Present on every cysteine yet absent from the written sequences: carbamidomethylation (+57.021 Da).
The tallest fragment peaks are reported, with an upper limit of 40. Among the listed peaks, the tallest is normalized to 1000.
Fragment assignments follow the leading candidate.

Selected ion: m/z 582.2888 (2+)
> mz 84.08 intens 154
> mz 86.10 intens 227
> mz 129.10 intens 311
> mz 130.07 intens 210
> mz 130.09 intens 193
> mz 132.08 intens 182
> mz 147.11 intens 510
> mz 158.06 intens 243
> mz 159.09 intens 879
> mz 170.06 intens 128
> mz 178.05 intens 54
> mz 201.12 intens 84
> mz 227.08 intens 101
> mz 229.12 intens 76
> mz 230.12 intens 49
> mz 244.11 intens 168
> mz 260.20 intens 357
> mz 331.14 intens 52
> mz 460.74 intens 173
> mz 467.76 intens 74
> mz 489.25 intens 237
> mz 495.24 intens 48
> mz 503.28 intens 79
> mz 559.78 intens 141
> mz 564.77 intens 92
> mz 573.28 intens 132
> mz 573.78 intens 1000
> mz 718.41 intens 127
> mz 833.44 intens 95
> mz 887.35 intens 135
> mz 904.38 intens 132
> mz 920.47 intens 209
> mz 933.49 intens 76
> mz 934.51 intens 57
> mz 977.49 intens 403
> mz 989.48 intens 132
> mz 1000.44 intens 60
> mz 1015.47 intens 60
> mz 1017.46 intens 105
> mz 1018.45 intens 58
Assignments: y(1) +K 147.11, y(2) +L 260.20, y(4) +NE 503.28, y(6) +SK 718.41, y(7) +D 833.44, y(8) +S 920.47, y(8)^2 460.74, y(9) +G 977.49, y(9)^2 489.25, b(2) +WG 244.11, b(3) +S 331.14, b(8) 904.38, b(9) +L 1017.46, y(1)-H2O 129.10, y(1)-NH3 130.09, b(8)-NH3 887.35, b(9)-NH3 1000.44, precursor-H2O^2 573.28, precursor-NH3^2 573.78, Imm-K-NH3 84.08, Imm-L/I 86.10, Imm-W 159.09
Possible peptides:
1. WGSDSKNELK: 75%
Neutral mass: 1162.563 Da

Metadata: Organisms in this study: Caenorhabditis briggsae and Pristionchus pacificus. Cleaved with trypsin. Setup: Q Exactive Plus, HCD.